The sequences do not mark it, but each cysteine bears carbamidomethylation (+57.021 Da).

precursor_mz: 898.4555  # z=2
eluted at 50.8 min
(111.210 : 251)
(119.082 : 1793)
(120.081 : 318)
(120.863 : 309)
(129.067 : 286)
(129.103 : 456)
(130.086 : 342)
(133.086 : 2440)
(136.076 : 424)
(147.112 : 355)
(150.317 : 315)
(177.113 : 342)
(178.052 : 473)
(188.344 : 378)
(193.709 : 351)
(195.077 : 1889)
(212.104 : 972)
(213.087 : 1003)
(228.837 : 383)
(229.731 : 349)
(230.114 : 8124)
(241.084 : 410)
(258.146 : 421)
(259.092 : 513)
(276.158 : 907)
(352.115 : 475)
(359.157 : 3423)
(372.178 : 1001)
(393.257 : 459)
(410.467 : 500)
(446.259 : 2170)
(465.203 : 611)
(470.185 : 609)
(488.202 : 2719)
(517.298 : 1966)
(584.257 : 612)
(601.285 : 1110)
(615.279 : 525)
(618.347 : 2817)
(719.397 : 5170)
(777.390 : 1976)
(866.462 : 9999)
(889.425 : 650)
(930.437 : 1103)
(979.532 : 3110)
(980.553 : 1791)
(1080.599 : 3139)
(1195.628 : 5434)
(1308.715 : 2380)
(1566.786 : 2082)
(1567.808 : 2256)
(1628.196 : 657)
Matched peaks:
120.081  imm. F
129.067  int(AG)
129.103  y1-H2O
130.086  y1-NH3
147.112  y1
212.104  b2-H2O
213.087  b2-NH3
230.114  b2
241.084  int(EE-H2O)
258.146  y2-H2O
259.092  int(EE)
276.158  y2
359.157  b3
372.178  int(EEL)
446.259  y4
470.185  b4-H2O
488.202  b4
517.298  y5
584.257  b5-NH3
601.285  b5
618.347  y6
719.397  y7
866.462  y8
930.437  b8
979.532  y9
1080.599  y10
1195.628  y11
1308.715  y12
1566.786  y14
Putative IDs:
  TQEELDTLFTTAGLEK, probability 0.99
Modified residues: none
Formula: C78H126N18O30
Calculated mass: 1794.8887 Da
Error: +4.3 ppm
Backbone bonds with an ion: 13 of 15
Neutral mass: 1794.896 Da
Stretches of unproven order: T1-Q2, G13-L14

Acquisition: Species: Homo sapiens. Fragmentation was carried out by HCD.